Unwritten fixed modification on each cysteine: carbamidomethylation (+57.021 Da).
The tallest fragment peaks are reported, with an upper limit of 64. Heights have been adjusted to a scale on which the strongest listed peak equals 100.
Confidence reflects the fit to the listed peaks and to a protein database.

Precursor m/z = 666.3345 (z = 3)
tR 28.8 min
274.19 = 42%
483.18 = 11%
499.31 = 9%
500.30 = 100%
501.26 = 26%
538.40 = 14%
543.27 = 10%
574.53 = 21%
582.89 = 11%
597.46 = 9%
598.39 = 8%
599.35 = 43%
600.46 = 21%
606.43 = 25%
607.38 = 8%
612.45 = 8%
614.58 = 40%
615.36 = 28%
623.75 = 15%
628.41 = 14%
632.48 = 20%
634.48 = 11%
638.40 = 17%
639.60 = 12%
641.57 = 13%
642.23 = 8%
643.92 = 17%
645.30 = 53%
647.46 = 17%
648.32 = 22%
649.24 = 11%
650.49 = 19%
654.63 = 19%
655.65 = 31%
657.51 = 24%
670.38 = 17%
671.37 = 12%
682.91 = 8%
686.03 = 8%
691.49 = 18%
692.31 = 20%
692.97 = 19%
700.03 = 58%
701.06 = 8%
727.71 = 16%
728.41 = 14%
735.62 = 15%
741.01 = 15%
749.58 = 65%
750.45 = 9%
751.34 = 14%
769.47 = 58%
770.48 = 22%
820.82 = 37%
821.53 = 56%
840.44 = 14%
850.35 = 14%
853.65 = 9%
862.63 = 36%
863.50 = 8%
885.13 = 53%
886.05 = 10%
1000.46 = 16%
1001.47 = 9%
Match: NNKWAHVM[+15.9949]CAVAVPEVR (0.99)
Modified residues: oxidation on M8
Elemental formula: C86H137N27O24S2
Theoretical neutral mass: 1995.9771 Da
Precursor error: +2.3 ppm
Matched intensity: 54%
Precursor neutral mass: 1995.982 Da
Peak annotations: y4 500.30; b13^2+ 749.58; b12^2+ 700.03; y7 769.47; y15^2+ 885.13; y5 599.35; y2 274.19; b10^2+ 614.58; y14^2+ 820.82; b15^2+ 862.63; y4 isotope 501.26; y7 isotope 770.48; y5 isotope 600.46; y10^2+ 574.53; y12^2+ 692.31; y6 670.38; y9 1000.46; y11^2+ 623.75; y8 840.44; b6 751.34; b7 850.35; b4 543.27; b8^2+ 499.31; y9 isotope 1001.47

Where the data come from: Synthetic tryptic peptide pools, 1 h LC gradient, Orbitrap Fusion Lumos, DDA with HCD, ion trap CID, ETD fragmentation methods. These are CID spectra. Fragment m/z values are accurate only to about 0.5. No biological sample was used; the peptides were synthesised.